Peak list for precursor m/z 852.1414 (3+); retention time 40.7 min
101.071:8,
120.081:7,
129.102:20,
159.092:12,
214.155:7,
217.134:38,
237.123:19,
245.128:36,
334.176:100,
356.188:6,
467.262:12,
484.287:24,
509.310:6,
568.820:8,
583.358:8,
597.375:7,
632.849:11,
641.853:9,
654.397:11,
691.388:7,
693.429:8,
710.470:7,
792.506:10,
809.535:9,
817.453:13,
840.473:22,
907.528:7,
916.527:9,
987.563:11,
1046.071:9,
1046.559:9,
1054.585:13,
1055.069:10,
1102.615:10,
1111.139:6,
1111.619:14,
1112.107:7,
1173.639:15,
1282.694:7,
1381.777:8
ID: QLGKVALVDETQVWAVKQNLPFA
ID confidence: secure, 99%
Modifications: none
Precursor error: +2.7 ppm
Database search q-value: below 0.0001
Protein match: Large ribosomal subunit protein bL35 (rpmI, B2ULJ0)
Protein's organism: Akkermansia muciniphila
Observed mass: 2553.402 Da
Order not shown by the fragments: Q1-A6, D9-Q12, K17-N19, F22-A23
Marked peaks: 101.071 -> a1, 120.081 -> imm(F), 159.092 -> imm(W), 214.155 -> a2, 217.134 -> PF-CO internal, 237.123 -> y2, 245.128 -> PF internal, 334.176 -> y3, 484.287 -> KQNL internal, 509.310 -> b5-NH3, 568.820 -> b11-H2O 2+, 597.375 -> b6, 632.849 -> b12-H2O 2+, 641.853 -> b12 2+, 691.388 -> b13 2+, 693.429 -> b7-NH3, 710.470 -> b7, 792.506 -> b8-NH3, 809.535 -> b8, 817.453 -> y7, 907.528 -> b9-NH3, 916.527 -> y8, 987.563 -> y9, 1046.071 -> b19-NH3 2+, 1054.585 -> b19 2+, 1102.615 -> b20-NH3 2+, 1111.139 -> b20 2+, 1173.639 -> y10, 1282.694 -> b12, 1381.777 -> b13

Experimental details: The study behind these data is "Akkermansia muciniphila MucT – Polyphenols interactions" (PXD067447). The material is from Akkermansia muciniphila ATCC BAA-835. Sample conditions: strain: MucT (ATCC BAA-835); material: cells; medium: basal medium; treatment: vehicle control; time: 21 h. Digestion: trypsin. The mass spectrometer used was Orbitrap Exploris 480, with HCD as the fragmentation method.